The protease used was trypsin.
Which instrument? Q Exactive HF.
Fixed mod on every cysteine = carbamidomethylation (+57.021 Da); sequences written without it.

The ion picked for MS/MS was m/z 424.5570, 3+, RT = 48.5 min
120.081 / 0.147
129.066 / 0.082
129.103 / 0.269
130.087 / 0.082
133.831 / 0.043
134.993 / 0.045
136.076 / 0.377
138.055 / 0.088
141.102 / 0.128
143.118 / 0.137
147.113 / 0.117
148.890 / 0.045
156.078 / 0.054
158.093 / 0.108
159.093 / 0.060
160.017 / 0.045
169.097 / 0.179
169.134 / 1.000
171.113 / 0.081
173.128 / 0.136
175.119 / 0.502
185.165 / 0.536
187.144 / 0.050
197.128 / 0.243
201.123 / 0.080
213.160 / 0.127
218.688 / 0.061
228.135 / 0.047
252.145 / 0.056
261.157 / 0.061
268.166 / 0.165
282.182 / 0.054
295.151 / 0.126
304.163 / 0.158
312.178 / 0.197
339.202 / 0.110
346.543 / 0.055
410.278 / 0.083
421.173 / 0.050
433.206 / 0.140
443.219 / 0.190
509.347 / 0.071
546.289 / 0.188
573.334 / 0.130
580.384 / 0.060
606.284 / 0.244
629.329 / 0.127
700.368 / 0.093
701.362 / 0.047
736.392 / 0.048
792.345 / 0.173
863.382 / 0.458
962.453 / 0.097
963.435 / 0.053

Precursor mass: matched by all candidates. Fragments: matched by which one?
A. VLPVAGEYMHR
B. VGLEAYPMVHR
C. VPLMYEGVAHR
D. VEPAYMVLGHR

Answer: A
b and y ions that find a matching peak: 8 for A, 2 for B, 4 for C and 2 for D.

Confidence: 99%
Marked peaks: {"Y immonium": 136.076, "y1-NH3": 158.093, "y1": 175.119, "a2": 185.165, "b2": 213.160, "internal VAG": 228.135, "internal PVA": 268.166, "y2-NH3": 295.151, "y2": 312.178, "internal AGEY": 421.173, "y3": 443.219, "y4": 606.284, "y6": 792.345, "y7": 863.382, "y8": 962.453}
Likely also present: KLPAVAM(+15.99)LEER [z=3] - y2 304.163, b4 410.278, y3 433.206, b5 509.347, y4 546.289, b6 580.384